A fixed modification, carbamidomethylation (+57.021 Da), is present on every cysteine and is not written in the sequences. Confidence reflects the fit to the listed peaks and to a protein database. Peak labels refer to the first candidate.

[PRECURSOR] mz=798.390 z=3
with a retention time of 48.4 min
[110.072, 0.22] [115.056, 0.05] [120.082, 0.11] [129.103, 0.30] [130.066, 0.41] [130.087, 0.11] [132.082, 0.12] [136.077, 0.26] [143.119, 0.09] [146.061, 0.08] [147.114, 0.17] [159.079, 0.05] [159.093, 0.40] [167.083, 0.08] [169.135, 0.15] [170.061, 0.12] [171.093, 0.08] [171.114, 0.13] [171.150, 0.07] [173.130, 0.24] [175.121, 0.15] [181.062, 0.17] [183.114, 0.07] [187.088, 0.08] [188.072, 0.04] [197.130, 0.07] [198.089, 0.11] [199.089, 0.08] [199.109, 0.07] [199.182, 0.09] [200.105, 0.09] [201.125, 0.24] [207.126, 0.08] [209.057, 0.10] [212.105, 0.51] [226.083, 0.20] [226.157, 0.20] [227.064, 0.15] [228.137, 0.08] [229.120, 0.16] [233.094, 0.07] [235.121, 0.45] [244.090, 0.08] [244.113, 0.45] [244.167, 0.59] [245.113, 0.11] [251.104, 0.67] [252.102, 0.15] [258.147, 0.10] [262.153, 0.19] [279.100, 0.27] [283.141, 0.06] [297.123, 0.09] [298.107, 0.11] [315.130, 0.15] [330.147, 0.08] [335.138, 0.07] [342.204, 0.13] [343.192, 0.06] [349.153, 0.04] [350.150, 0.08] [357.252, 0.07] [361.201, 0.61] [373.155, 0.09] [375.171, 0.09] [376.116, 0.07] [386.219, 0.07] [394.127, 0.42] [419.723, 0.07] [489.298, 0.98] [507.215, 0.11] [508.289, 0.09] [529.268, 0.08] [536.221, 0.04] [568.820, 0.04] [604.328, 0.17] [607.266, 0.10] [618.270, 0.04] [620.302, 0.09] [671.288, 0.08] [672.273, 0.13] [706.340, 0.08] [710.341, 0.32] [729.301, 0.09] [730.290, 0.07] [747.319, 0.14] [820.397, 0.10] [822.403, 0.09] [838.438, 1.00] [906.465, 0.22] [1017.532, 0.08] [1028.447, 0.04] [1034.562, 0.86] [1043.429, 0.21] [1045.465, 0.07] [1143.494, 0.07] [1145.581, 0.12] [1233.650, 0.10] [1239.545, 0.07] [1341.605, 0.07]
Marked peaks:
147.114 y1
489.298 y3
604.328 y4
838.438 y6
419.723 y6(2+)
1034.562 y8
1233.650 y10
315.130 b3
129.103 y1-18
130.087 y1-17
1017.532 y8-17
226.083 b2-18
297.123 b3-18
298.107 b3-17
671.288 b6-18
672.273 b6-17
1043.429 b9-18
1143.494 b10-17
1341.605 b12-18
283.141 int. APN
335.138 int. NYG
350.150 int. PHD
373.155 int. GWE
375.171 int. PNY
536.221 int. YGWE
618.270 int. PNYGW
747.319 int. PNYGWE
110.072 imm(H)
136.077 imm(Y)
159.093 imm(W)
Candidate peptides:
- QDAPNYGWEVAQPVPHDWRK 0.90
Intensity explained: 37%
Cleavages seen: 7 of 19
Protein match: Thioredoxin reductase 2, mitochondrial (TXNRD2, Q9NNW7)
Species: Homo sapiens
Observed mass: 2392.148 Da
Residues the ladder does not order: Q1-A3, P4-V10, A11-Q12, P13-V14, P15-H16, W18-R19

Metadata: The sample analysed here came from Homo sapiens. The technique used to fragment the peptides was HCD.